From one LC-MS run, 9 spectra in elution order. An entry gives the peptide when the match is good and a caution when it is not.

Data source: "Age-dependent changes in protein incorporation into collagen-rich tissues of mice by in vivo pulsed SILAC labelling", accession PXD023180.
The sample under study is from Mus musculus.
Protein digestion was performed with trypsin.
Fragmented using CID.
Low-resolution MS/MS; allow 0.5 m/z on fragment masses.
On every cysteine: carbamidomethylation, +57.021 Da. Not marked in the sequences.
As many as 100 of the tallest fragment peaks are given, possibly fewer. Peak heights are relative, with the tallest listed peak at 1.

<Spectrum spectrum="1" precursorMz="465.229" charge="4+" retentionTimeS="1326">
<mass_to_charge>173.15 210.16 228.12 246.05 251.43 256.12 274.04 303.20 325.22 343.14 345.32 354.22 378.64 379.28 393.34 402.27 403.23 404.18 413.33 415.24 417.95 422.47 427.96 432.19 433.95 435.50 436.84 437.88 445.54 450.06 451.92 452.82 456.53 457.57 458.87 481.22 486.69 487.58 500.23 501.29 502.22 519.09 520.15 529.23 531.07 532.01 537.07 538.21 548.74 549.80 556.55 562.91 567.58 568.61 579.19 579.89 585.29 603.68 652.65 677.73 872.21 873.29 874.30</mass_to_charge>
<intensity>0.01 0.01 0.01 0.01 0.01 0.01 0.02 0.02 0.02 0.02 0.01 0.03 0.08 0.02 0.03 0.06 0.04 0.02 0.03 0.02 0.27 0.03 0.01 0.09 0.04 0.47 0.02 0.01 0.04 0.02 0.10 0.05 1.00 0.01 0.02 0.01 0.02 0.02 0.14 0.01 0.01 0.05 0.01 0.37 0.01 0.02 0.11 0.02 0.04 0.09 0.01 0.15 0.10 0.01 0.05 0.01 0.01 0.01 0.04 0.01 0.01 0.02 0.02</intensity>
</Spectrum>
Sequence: DGTSGHP(ox)GPIGPP(ox)GPRGNR (prob. 45%)
Peak identities:
y(13)+++: 435.50
y(16)+++: 529.23
b(5): 417.95
y(17)+++: 562.91
y(15)+++: 500.23
b(6)-H2O or b(12)-NH3++: 537.07
y(11)++: 567.58
y(10)++: 519.09
y(8)++: 433.95
y(13)++: 652.65
b(3): 274.04

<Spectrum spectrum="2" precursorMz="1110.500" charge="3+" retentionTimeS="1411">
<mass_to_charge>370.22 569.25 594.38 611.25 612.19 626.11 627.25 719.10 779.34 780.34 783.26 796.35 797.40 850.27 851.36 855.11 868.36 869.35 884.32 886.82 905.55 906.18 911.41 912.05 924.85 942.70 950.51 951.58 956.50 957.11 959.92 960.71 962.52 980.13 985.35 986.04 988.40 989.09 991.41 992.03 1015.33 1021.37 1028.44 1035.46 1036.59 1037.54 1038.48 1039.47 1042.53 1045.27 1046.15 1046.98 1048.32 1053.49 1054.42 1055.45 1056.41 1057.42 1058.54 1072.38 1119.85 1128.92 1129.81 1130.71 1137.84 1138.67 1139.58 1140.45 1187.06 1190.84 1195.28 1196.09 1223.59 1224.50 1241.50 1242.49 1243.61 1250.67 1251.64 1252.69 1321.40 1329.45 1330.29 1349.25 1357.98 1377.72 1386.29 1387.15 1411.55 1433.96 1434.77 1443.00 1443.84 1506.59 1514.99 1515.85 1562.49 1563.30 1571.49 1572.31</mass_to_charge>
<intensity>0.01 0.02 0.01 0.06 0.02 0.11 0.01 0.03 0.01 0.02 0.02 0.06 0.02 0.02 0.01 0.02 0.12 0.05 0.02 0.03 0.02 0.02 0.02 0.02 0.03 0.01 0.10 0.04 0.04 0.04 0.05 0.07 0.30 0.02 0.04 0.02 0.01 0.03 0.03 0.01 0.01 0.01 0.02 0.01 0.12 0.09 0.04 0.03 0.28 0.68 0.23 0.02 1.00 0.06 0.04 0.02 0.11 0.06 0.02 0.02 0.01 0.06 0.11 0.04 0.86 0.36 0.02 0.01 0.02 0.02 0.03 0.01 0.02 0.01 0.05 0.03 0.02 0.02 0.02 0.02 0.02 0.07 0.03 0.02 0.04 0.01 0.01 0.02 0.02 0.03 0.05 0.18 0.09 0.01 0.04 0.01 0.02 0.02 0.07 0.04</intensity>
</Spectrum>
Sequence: GMP(ox)GSP(ox)GGPGNDGKP(ox)GPP(ox)GSQGESGRPGP(ox)P(ox)GPSGPR (prob. 65%)
Peak identities:
y(24)++: 1137.84
y(22)++: 1045.27
y(31)+++: 962.52
y(31)++: 1443.00
b(12): 1056.41
y(13)++: 626.11
y(10): 950.51
y(34)++: 1571.49
b(12) isotope: 1057.42
y(8): 796.35
y(20)++: 959.92
b(14): 1241.50
y(10) isotope: 951.58
y(33)++: 1514.99
y(25)++: 1195.28
b(14) isotope: 1242.49
y(15)++: 719.10
y(8) isotope: 797.40
y(19)++: 911.41

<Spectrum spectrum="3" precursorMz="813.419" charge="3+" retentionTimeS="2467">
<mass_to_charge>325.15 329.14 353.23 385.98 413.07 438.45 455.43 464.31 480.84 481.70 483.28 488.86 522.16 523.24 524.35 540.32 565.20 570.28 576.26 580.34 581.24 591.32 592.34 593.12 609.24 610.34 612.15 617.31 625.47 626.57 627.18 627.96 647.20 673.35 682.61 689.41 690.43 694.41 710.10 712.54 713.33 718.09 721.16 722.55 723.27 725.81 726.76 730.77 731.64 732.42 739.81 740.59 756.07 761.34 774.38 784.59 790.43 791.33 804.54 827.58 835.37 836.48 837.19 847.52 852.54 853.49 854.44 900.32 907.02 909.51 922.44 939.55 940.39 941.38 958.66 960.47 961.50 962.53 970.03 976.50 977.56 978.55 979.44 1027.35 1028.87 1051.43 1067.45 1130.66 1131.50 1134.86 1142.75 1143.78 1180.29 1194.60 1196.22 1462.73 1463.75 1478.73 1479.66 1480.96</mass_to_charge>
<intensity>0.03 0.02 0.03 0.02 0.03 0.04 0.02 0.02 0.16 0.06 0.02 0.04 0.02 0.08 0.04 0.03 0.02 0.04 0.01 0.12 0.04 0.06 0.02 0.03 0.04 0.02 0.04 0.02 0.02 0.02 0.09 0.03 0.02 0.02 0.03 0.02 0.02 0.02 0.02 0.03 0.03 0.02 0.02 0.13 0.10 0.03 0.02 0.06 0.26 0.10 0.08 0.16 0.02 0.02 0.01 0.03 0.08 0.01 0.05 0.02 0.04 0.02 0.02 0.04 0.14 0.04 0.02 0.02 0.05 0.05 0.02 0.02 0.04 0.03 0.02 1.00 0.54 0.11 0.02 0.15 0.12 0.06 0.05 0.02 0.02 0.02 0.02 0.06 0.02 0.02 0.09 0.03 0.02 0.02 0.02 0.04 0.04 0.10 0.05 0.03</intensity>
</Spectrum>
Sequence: GPP(ox)GSAGSPGKDGLNGLP(ox)GPIGPPGPR (prob. 70%)
Peak identities:
y(10): 960.47
y(10) isotope: 961.50
y(10)++: 480.84
y(6): 580.34
b(17): 1478.73
b(8): 627.18
y(25)++: 1142.75
y(5): 523.24
b(17)++: 739.81
y(8): 790.43
y(12): 1130.66
b(17) isotope: 1479.66
b(11): 909.51
b(8)-H2O: 609.24
y(9): 847.52
y(6) isotope: 581.24
b(7): 540.32
b(4): 325.15
b(14): 1194.60
b(8)-H2O isotope: 610.34
b(6): 483.28
y(12) isotope: 1131.50
y(8) isotope: 791.33

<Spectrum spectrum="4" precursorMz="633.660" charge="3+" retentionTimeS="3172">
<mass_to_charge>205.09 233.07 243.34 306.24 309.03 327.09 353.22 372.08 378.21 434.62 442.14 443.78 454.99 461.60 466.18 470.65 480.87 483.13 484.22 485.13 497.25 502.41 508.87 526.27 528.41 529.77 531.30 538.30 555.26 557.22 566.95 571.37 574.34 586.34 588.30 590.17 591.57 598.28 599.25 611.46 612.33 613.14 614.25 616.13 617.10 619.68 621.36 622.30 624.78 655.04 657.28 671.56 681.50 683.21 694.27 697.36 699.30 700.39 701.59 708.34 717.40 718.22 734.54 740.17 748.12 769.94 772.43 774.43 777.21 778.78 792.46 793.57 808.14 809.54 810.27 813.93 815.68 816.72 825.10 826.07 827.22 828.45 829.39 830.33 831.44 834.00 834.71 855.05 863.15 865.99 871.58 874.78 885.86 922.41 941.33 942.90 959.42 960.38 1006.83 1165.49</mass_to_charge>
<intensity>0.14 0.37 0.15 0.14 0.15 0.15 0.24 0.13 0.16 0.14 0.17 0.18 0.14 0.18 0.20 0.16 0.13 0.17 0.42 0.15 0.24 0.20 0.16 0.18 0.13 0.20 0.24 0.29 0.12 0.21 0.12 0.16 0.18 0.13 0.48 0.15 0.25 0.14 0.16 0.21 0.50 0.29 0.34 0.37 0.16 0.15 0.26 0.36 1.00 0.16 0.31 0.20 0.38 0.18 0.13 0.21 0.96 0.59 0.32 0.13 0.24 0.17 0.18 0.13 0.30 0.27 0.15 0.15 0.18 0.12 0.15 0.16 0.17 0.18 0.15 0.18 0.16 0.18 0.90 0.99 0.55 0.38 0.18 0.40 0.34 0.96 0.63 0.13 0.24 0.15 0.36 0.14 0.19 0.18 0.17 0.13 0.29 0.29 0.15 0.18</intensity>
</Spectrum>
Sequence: TMQNLEIELQSQLSMK(+6) (prob. 99%)
Elemental formula: C73[13C]6H137N21O28S2
Calculated mass: 1897.9585 Da
Stretches of unproven order: T1-M2, N4-L5, E6-I7, L9-Q10, L13-K16
Peak identities:
y(6): 699.30
y(14)++: 834.00
y(5): 612.33
b(5): 588.30
y(4): 484.22
b(7): 830.33
b(2): 233.07
b(8): 959.42
y(13)++: 769.94
y(4)-H2O: 466.18
b(8)-H2O: 941.33
y(8)++: 470.65
y(4) isotope: 485.13
b(12)++: 708.34

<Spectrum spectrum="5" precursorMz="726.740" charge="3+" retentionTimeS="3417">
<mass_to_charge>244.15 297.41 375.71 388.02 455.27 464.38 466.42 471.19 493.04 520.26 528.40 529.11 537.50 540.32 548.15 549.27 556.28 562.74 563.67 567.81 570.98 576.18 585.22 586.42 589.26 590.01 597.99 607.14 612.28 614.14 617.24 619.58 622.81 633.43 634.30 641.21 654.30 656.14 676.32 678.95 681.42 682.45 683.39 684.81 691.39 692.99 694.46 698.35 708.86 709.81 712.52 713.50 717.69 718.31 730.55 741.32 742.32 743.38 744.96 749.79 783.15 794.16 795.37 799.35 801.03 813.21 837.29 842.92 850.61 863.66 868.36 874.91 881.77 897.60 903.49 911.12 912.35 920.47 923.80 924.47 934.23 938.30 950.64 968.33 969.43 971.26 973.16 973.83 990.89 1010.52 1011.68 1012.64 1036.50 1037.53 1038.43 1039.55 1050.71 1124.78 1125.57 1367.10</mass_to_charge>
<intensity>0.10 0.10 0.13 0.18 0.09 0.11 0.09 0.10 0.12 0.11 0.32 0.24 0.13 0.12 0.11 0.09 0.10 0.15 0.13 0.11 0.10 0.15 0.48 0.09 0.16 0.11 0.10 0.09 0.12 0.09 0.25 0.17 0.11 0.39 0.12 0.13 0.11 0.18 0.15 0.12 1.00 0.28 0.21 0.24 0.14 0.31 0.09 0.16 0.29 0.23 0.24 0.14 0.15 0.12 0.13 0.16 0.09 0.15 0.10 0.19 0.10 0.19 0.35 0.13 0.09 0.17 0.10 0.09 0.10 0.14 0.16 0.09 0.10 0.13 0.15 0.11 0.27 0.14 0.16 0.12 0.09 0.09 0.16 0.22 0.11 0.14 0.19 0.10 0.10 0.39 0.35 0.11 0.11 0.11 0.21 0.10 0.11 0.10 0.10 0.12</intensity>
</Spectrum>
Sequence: (carb)-RLYLSHNQLSEIPLNLPK (prob. 75%)
Peak identities:
y(6): 681.42
b(9)++: 585.22
y(9): 1010.52
y(14)++: 795.37
b(8)++: 528.40
b(11)++: 692.99
y(6) isotope: 682.45
b(8)-NH3: 1038.43
b(6): 813.21
b(4): 589.26
b(5): 676.32
b(7)++: 464.38
y(4): 471.19
y(2): 244.15
b(8)-NH3 isotope: 1039.55

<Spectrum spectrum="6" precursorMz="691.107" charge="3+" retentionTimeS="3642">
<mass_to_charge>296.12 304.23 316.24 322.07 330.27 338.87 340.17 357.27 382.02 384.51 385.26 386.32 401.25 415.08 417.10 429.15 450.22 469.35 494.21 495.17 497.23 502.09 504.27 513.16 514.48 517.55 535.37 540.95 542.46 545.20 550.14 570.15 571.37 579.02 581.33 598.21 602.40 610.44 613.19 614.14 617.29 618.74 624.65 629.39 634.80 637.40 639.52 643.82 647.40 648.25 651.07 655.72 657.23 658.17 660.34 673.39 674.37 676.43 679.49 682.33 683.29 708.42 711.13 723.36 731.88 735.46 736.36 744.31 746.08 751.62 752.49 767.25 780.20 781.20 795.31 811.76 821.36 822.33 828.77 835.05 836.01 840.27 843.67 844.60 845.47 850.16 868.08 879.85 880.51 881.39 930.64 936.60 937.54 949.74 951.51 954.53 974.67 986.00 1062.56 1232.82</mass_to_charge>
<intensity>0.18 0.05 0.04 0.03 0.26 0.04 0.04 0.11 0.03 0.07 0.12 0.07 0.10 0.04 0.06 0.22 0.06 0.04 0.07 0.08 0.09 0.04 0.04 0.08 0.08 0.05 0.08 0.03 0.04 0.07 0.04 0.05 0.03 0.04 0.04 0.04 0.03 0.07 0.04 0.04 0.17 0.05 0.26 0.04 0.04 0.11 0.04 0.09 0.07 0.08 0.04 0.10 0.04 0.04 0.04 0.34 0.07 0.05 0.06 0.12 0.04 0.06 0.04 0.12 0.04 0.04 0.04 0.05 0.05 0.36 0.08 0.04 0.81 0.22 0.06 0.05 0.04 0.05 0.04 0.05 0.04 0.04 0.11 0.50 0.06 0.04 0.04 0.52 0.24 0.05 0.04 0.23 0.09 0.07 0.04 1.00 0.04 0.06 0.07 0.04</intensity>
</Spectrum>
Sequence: VTIAQGGVLPNIQAVLLPK(+6)K(+6) (prob. 99%)
Elemental formula: C83[13C]12H167N25O25
Calculated mass: 2070.2968 Da
Stretches of unproven order: V1-T2, P10-A14, L17-K20
Peak identities:
y(15)++: 780.20
y(17)++: 879.85
y(14)++: 751.62
y(12)++: 673.39
y(18)+++: 624.65
b(10) or y(18)++: 936.60
b(3)-H2O: 296.12
y(11)++: 617.29
y(13)++: 723.36
b(14)++: 682.33
b(4): 385.26
a(4): 357.27
b(13)-H2O++: 637.40
y(4): 497.23
b(5)-H2O: 495.17
b(5): 513.16
y(5): 610.44
b(6): 570.15
y(11): 1232.82

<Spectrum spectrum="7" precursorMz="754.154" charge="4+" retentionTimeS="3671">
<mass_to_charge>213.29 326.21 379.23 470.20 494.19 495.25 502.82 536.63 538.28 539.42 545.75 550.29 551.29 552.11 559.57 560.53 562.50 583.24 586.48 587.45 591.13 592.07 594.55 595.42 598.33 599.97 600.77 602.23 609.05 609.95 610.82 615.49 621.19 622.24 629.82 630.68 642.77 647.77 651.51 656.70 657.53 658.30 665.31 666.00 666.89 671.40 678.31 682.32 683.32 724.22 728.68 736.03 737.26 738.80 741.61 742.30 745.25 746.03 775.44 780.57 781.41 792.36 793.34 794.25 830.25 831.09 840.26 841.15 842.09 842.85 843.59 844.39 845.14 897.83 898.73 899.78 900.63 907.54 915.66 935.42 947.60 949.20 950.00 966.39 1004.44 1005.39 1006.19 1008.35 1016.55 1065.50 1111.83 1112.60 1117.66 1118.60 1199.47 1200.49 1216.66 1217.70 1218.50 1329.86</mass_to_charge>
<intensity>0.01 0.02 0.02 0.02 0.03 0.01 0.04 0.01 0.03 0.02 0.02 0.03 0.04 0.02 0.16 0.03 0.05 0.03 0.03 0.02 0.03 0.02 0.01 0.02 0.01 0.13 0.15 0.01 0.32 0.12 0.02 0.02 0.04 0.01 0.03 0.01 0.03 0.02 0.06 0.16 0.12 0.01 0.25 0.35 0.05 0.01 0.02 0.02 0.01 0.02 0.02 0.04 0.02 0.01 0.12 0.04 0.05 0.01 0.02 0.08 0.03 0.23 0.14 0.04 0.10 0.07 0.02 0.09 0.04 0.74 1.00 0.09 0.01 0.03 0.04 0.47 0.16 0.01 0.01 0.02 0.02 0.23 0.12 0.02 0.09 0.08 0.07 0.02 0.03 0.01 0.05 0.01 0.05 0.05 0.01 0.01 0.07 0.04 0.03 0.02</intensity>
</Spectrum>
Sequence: HIADLAGNPDLVLPVPAFNVINGGSHAGNK(+6) (prob. 90%)
Elemental formula: C128[13C]6H211N39O40
Calculated mass: 3012.5877 Da
From protein: Beta-enolase (Eno3, P21550)
Location: 133-162
Species: Mus musculus
Stretches of unproven order: H1-L5, G7-N8, P9-D10, P14-K30
Peak identities:
y(17)++: 842.85
y(18)++: 899.78
b(12)++: 609.05
b(13)++ or y(20)-NH3+++: 665.31
b(8): 792.36
y(19)++: 949.20
b(11)++: 559.57
b(8) isotope: 793.34
y(18)+++ or b(12)-H2O++: 599.97
y(22)+++: 741.61
y(9)-NH3: 830.25
b(10): 1004.44
y(9)-NH3 isotope: 831.09
b(12): 1216.66
b(11): 1117.66
y(22)++: 1111.83
b(10)++: 502.82
b(6): 621.19
b(12) isotope: 1217.70
b(5): 550.29
b(6) isotope: 622.24

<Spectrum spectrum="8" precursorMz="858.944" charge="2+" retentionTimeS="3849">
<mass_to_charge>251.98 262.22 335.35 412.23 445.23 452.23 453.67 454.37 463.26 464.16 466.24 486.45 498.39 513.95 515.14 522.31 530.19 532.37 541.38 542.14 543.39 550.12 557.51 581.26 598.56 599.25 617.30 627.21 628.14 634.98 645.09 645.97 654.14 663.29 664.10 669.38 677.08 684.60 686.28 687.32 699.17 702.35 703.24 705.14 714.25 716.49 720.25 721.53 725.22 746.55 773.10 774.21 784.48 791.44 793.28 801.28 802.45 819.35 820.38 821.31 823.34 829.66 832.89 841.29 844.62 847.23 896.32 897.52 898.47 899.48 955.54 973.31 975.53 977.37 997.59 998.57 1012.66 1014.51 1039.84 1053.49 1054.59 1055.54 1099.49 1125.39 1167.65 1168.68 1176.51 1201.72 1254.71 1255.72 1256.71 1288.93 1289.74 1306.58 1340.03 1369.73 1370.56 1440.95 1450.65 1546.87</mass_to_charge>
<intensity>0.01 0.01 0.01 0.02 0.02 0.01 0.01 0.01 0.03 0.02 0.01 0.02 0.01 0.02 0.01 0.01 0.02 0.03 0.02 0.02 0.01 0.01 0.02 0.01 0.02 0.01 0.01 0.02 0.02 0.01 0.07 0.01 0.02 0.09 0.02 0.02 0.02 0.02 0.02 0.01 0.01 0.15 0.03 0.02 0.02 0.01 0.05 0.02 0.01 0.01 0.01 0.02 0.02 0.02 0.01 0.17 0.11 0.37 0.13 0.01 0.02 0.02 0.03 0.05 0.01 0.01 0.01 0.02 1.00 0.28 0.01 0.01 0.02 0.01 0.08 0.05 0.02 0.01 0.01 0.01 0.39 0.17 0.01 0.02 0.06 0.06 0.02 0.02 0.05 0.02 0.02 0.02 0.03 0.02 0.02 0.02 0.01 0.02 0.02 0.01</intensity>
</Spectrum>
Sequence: EFADSLGVPFLETSAK(+6) (prob. 99%)
Elemental formula: C72[13C]6H119N17O26
Calculated mass: 1715.8713 Da
From protein: Ras-related protein Rab-1B (Rab1b, Q9D1G1)
Location: 138-153
Species: Mus musculus
Stretches of unproven order: E1-D4, P9-L11, E12-K16
Peak identities:
y(8): 898.47
y(10): 1054.59
b(8): 819.35
y(8) isotope: 899.48
y(10) isotope: 1055.54
b(8)-H2O or y(7): 801.28
b(7)-H2O: 702.35
b(8) isotope: 820.38
b(6): 663.29
y(9): 997.59
y(11): 1167.65
b(7): 720.25
y(9) isotope: 998.57
y(12): 1254.71
b(4): 463.26
y(7)-NH3: 784.48
b(11): 1176.51
b(4)-H2O: 445.23
y(5): 541.38
b(6) isotope: 664.10
y(12) isotope: 1255.72

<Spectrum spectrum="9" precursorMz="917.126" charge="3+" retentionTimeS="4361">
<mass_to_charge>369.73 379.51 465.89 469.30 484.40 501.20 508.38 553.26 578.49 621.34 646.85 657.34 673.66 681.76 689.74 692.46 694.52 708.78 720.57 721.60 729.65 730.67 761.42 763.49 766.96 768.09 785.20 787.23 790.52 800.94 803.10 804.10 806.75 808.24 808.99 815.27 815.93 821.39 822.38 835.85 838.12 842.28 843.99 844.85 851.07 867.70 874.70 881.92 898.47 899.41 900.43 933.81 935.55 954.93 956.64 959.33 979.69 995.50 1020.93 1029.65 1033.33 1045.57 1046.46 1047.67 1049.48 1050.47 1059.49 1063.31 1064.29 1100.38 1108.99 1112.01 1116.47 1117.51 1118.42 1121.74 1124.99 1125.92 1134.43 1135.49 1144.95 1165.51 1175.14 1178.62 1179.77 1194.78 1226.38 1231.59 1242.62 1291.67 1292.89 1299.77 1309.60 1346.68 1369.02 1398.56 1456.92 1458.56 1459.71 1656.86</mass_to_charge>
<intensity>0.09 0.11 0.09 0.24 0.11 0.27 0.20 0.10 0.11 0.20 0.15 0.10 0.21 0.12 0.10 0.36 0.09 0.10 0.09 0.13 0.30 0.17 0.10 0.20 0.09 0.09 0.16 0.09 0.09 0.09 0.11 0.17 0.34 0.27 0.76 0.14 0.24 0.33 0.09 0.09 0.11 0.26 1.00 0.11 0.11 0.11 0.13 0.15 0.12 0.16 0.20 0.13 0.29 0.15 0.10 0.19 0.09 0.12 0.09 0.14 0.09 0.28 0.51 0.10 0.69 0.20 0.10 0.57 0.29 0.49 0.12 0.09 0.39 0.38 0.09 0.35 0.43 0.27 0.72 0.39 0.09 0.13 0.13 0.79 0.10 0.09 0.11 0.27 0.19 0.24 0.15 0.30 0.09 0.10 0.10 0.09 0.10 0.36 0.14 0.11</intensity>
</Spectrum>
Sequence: DATNVGDEGGFAPNILENNEALELLK(+6) (prob. 99%)
Elemental formula: C112[13C]6H187N31O44
Calculated mass: 2748.3549 Da
From protein: Beta-enolase (Eno3, P21550)
Location: 203-228
Species: Mus musculus
Stretches of unproven order: D1-V5, G6-F11, P13-I15, E23-L24, L25-K26
Peak identities:
y(15)++: 843.99
y(10): 1178.62
b(12): 1134.43
y(9): 1049.48
b(11): 1063.31
y(21)++: 1124.99
b(12)-H2O: 1116.47
b(12) isotope: 1135.49
b(15): 1458.56
y(6): 692.46
b(22)++: 1121.74
y(7): 821.39
b(15)++: 729.65
y(8): 935.55
b(11) isotope: 1064.29
b(5): 501.20
b(13) or y(23)++: 1231.59
y(11): 1291.67
y(5): 621.34
y(4): 508.38
y(9) isotope: 1050.47
b(24)++: 1242.62
b(20)++: 1029.65
b(15) isotope: 1459.71
b(17)++: 851.07
y(10) isotope: 1179.77
y(7) isotope: 822.38